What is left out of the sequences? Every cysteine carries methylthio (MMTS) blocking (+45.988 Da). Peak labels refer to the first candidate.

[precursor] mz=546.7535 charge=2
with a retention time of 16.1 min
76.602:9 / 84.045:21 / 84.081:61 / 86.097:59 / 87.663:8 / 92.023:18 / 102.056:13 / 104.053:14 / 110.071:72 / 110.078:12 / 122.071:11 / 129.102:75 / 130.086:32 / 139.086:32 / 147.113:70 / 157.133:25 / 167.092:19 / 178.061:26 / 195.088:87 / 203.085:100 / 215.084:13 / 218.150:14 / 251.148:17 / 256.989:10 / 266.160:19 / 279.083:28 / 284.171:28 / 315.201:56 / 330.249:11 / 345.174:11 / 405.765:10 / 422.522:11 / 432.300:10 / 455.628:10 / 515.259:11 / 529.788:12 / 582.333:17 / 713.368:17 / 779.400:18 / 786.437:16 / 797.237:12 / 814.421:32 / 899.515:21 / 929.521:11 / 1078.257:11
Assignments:
mz,ion
147.113,y1 +K
284.171,y2 +H
582.333,y5 +GQL
713.368,y6 +M
814.421,y7 +T
279.083,b2 +M[Oxidation]M
129.102,y1-H2O
130.086,y1-NH3
266.160,y2-H2O
215.084,b2-CH4SO
84.045,immonium Q-NH3
84.081,immonium K-NH3
86.097,immonium L/I
104.053,immonium M
110.071,immonium H
Peptide: M[Oxidation]MTMGQLHK
Chance of being right: 60%
Runners-up: MM[Oxidation]TMGQLHK - 35%
These differ only in where the modification sits.
From protein: Myosin light chain alkali (LOC103508000, A0A1S3CZ62)

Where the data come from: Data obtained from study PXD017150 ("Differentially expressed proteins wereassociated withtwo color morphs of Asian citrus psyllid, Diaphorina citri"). Sample origin: Diaphorina citri. Proteolysis: trypsin. Acquisition instrument: Q Exactive.